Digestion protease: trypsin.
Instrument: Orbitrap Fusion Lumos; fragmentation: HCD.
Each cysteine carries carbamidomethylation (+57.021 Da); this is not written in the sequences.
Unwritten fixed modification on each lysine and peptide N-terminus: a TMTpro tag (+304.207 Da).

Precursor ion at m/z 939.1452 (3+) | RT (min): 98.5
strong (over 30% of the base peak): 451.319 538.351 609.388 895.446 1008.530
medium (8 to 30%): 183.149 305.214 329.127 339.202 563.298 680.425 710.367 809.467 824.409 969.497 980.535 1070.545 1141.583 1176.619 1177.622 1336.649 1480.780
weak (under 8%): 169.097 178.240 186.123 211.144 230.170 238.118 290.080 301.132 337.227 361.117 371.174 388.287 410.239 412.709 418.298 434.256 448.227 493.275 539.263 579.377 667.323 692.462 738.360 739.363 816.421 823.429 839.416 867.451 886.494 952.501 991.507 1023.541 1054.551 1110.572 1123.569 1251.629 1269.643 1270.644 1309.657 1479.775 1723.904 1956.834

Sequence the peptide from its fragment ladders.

The neutral mass is 2814.414 Da for the 3+ precursor at m/z 939.1452.

The y series is read from the C-terminus and starts from water plus a proton (19.018):
y1 451.319: +432.301 = K(+304.21)
y2 538.351: +87.032 = S
y3 609.388: +71.037 = A
y4 680.425: +71.037 = A
y5 809.467: +129.042 = E
y6 969.497: +160.030 = C(+57.02)
y7 1070.545: +101.048 = T
y8 1141.583: +71.038 = A
y9 1269.643: +128.060 = Q
y11 1479.775: +210.132 = a mass that would fit L/I + P
Gap from the last y ion to MH+: 1335.65 = a gap, not read here

b series, N-terminal end first, starting from the mass of a proton (1.007):
b1 434.256: +433.249 = E with the terminal +304.21
b2 563.298: +129.042 = E
b3 710.367: +147.069 = F
b4 824.409: +114.042 = N
b5 895.446: +71.037 = A
b6 1008.530: +113.084 = L/I
b8 1176.619: +168.089 = a mass that would fit A + P
b9 1336.649: +160.030 = C(+57.02)

These singly charged ions give only part of the sequence: EEFNAL<168.089>C<210.132>QATCEAASK. L = Leu or Ile.

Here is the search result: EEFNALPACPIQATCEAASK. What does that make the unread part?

PA weighs 168.090, for the gap of 168.089.
PI weighs 210.137, for the gap of 210.132.
Whole peptide: calculated 2814.418 Da, measured 2814.414.

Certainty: 99%
Ion assignments: y1 = 451.319; y2 = 538.351; y3 = 609.388; y4 = 680.425; y5 = 809.467; y6 = 969.497; y7 = 1070.545; y8 = 1141.583; y9 = 1269.643; y11 = 1479.775; b1 = 434.256; b2 = 563.298; b3 = 710.367; b4 = 824.409; b5 = 895.446; b6 = 1008.530; b8 = 1176.619; b9 = 1336.649; y8-H2O = 1123.569; y9-H2O = 1251.629; b6-NH3 = 991.507; a5 = 867.451; a6 = 980.535; internal-PA = 169.097; internal-LP-CO = 183.149; internal-LP = 211.144; internal-CE = 290.080; internal-PAC = 329.127; internal-PIQ = 339.202; internal-CEA = 361.117; internal-CPI = 371.174; internal-PIQA = 410.239; internal-PACPI = 539.263; internal-PACPIQ = 667.323; intact tag = 305.214; b8 M+1 = 1177.622; y9 M+1 = 1270.644